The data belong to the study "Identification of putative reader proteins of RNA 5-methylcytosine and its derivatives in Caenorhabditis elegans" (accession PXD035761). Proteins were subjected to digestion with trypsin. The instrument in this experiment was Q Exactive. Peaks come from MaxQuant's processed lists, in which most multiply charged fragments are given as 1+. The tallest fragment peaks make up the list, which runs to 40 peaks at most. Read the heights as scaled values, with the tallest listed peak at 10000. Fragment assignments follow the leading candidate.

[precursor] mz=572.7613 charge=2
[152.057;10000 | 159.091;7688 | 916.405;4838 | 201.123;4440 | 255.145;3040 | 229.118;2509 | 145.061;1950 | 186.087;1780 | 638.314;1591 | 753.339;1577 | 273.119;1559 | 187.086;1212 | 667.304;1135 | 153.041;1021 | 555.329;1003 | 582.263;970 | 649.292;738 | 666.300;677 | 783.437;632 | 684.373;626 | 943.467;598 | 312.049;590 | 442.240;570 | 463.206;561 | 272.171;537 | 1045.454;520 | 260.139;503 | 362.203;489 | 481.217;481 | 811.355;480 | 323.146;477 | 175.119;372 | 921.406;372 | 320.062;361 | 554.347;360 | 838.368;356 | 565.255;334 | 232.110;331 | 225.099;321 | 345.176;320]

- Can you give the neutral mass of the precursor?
  Using (m/z − 1.00728) × 2, the mass is 1143.508 Da.

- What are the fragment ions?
  - y3, 362.203
- y5, 638.314
- y6, 753.339
- y7, 916.405
- y8, 1045.454
- b2, 229.118
- y3-17, 345.176
- a2, 201.123

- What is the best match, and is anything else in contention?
  VEYDFEQSK
Estimated confidence: almost certain, 99%

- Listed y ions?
  y3, y5, y6, y7 and y8.